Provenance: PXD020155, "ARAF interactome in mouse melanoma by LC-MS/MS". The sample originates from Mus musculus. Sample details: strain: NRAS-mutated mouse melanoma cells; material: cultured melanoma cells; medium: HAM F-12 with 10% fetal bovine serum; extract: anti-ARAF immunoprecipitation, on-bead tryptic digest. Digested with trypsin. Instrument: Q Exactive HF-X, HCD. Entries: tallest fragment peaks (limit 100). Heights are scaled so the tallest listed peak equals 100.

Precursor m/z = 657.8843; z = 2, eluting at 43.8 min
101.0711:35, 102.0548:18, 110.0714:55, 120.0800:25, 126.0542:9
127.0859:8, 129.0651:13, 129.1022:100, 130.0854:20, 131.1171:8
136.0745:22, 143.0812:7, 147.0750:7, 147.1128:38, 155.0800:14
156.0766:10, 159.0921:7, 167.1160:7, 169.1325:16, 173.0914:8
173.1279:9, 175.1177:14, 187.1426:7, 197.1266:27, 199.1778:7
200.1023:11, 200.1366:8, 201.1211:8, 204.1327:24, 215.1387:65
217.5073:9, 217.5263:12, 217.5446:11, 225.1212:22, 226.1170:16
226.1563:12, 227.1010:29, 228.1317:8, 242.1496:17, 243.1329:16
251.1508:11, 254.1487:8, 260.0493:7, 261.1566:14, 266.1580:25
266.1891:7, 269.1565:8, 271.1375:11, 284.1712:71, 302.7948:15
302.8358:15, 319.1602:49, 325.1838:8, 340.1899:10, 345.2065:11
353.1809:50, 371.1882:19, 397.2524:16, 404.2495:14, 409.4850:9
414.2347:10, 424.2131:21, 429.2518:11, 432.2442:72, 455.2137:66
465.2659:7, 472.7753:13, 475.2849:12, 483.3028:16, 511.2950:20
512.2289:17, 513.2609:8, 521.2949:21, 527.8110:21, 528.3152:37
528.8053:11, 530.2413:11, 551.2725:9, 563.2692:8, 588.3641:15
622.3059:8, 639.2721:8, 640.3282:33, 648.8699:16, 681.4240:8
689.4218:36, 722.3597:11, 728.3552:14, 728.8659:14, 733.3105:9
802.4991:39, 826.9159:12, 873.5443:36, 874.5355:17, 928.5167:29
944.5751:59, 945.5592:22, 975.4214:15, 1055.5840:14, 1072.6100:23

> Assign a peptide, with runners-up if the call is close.
EIQAALTLAKEK 0.99

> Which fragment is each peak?
101.07 [Imm-Q]; 102.05 [a_1]; 129.10 [y_1-H2O]; 130.09 [y_1-NH3]; 147.11 [y_1]; 215.14 [a_2]; 225.12 [b_2-H2O]; 243.13 [b_2]; 271.14 [internal-QAA]; 345.21 [y_6(2+)]; 353.18 [b_3-H2O]; 371.19 [b_3]; 404.25 [y_3]; 424.21 [b_4-H2O]; 475.28 [y_4]; 513.26 [b_5]; 527.81 [y_10-H2O(2+)]; 528.32 [y_10-NH3(2+)]; 588.36 [y_5]; 648.87 [p-H2O(2+)]; 689.42 [y_6]; 802.50 [y_7]; 873.54 [y_8]; 944.58 [y_9]

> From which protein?
3-hydroxyacyl-CoA dehydrogenase type-2 (Hsd17b10, O08756), residues 70 to 81.